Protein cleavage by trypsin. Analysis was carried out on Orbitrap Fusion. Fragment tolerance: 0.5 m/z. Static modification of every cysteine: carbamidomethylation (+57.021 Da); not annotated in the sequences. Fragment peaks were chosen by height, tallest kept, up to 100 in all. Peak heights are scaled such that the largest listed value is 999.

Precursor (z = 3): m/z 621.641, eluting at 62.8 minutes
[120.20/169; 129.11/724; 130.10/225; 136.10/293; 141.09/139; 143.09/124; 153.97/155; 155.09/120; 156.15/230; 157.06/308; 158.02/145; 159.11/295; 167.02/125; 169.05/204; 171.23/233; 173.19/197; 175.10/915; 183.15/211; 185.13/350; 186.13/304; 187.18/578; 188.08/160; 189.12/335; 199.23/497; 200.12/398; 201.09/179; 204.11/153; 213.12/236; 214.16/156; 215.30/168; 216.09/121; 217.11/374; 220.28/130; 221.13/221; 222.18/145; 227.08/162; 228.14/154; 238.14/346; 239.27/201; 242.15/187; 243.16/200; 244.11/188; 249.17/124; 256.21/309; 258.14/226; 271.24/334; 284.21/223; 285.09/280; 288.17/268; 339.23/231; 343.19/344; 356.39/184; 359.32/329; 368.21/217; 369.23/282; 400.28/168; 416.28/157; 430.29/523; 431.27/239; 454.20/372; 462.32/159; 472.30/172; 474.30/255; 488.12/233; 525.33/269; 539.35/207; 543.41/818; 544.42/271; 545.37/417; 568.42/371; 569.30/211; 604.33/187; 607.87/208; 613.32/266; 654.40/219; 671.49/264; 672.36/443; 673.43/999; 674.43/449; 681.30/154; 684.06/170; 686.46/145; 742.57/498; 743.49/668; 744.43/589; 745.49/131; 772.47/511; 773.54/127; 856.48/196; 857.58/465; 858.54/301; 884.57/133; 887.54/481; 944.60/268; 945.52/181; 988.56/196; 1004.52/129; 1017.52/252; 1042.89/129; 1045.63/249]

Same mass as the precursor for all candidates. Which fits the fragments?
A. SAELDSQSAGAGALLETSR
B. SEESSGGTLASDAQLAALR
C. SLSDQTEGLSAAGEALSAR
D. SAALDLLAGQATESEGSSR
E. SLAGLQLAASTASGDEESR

B = SEESSGGTLASDAQLAALR. The b and y ion matches total 8 for A, 13 for B, 5 for C, 5 for D and 2 for E.

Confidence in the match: very high, 99%
Explained peaks: 175.10 is y1 | 288.17 is y2 | 359.32 is y3 | 430.29 is y4 | 543.41 is y5 | 671.49 is y6 | 742.57 is y7 | 857.58 is y8 | 944.60 is y9 | 672.36 is y14^2 | 217.11 is b2 | 654.40 is y6-17 | 189.12 is a2 | 544.42 is y5 iso1 | 858.54 is y8 iso1 | 945.52 is y9 iso1